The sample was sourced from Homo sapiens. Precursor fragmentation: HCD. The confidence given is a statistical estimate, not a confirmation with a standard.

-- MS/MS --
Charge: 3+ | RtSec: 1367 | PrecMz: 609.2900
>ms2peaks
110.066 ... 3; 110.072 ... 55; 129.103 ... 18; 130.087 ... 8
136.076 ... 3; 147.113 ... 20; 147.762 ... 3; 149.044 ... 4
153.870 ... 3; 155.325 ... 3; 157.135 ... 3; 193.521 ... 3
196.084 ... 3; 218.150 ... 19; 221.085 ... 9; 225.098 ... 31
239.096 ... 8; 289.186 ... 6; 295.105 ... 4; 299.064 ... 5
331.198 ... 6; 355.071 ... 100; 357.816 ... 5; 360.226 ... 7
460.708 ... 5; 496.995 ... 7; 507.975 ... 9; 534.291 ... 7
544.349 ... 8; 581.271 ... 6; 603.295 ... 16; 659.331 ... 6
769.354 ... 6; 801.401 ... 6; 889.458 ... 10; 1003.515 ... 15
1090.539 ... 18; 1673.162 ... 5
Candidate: HSSLSSHSNSEELAAAAK (90%)
Formula: C74H120N24O30; Monoisotopic mass: 1824.8602 Da; Precursor mass error: -6.6 ppm; Share of listed intensity explained: 55%; Species: Homo sapiens; Observed mass: 1824.848 Da
Peak identities: y1 = 147.113, y2 = 218.150, y3 = 289.186, y4 = 360.226, y6 = 544.349, y9 = 889.458, y10 = 1003.515, y11 = 1090.539, y16²⁺ = 801.401, b2 = 225.098, b15²⁺ = 769.354, y1-H2O = 129.103, y1-NH3 = 130.087, b6-H2O = 581.271, p-H2O³⁺ = 603.295, immonium H = 110.072